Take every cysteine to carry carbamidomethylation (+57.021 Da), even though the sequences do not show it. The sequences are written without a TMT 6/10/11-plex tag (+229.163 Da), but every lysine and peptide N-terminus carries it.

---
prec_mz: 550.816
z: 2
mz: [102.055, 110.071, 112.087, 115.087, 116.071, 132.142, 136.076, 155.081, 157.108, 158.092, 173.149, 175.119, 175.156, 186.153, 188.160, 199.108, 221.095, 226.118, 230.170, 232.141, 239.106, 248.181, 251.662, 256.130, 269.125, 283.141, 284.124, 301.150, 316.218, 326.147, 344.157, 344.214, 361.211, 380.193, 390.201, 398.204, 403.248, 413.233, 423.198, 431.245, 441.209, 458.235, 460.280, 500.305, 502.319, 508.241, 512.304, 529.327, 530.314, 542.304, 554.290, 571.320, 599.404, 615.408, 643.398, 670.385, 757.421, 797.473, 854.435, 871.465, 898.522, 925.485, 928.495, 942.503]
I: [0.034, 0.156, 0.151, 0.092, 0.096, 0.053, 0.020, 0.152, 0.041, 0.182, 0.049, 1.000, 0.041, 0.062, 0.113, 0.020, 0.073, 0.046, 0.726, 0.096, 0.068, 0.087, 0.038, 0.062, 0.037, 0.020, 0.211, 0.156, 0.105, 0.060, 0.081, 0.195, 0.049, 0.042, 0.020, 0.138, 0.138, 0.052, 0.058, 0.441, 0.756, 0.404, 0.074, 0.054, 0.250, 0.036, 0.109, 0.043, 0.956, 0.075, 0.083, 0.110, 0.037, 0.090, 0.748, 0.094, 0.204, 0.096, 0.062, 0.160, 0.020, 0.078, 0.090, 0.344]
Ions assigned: 175.119 y1, 458.235 y4, 571.320 y5, 670.385 y6, 757.421 y7, 344.214 b1, 431.245 b2, 530.314 b3, 643.398 b4, 797.473 b6, 157.108 y1-H2O, 158.092 y1-NH3, 344.157 y3-NH3, 441.209 y4-NH3, 554.290 y5-NH3, 413.233 b2-H2O, 512.304 b3-H2O, 316.218 a1, 403.248 a2, 502.319 a3, 542.304 precursor-NH3++, 155.081 int PG, 284.124 int PGE, 102.055 Imm-E, 112.087 Imm-R-NH3, 230.170 whole tag
Proposed peptides:
1. NSVLPGER | 99%
Molecular formula: C44[13C]4H82N13[15N]O15; Intensity explained: 72%; Bond coverage: 6 of 7; Taxon: Homo sapiens

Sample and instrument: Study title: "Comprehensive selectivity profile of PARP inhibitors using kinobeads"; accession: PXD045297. In terms of species, the sample is from Homo sapiens. Peptides were produced with trypsin as the protease.